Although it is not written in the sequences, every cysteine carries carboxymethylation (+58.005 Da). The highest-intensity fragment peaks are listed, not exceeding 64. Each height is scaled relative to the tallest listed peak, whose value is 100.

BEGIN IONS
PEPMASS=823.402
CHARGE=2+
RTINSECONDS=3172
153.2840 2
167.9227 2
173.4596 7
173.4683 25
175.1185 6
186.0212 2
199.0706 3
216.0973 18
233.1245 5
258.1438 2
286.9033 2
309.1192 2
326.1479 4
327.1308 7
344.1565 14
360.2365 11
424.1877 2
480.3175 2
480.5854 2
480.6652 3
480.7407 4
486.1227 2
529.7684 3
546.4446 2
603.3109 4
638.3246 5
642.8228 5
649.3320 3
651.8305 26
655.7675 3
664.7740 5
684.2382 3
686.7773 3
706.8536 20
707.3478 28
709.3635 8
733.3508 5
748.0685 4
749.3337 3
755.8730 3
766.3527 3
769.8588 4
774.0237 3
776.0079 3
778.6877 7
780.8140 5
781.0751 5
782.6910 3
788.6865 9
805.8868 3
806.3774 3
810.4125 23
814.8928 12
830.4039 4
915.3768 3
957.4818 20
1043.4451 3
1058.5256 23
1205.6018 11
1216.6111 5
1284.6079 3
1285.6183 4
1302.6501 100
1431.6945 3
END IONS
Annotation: 175.1185 -> y1 +R; 360.2365 -> y3 +GK; 638.3246 -> y5 +YD; 709.3635 -> y6 +A; 810.4125 -> y7 +T; 957.4818 -> y8 +F; 1058.5256 -> y9 +T; 529.7684 -> y9++; 1205.6018 -> y10 +F; 603.3109 -> y10++; 1302.6501 -> y11 +P; 651.8305 -> y11++; 216.0973 -> b2 +TN; 344.1565 -> b3 +Q; 1285.6183 -> y11-NH3; 642.8228 -> y11-H2O++; 706.8536 -> y12-H2O++; 707.3478 -> y12-NH3++; 199.0706 -> b2-NH3; 326.1479 -> b3-H2O; 327.1308 -> b3-NH3; 424.1877 -> b4-NH3; 814.8928 -> precursor-NH3++
Candidate sequences: {"TNQPFTFTAYDGKR": "almost certain"}
Bond coverage: 10 of 13

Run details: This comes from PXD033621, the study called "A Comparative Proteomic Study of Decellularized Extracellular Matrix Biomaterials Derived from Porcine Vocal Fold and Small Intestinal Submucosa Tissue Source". Source organism: Sus scrofa. Sample details: material: vocal fold; treatment: native (not decellularized). The protein sample was treated with trypsin for digestion. Tandem mass spectra were obtained on Orbitrap Fusion.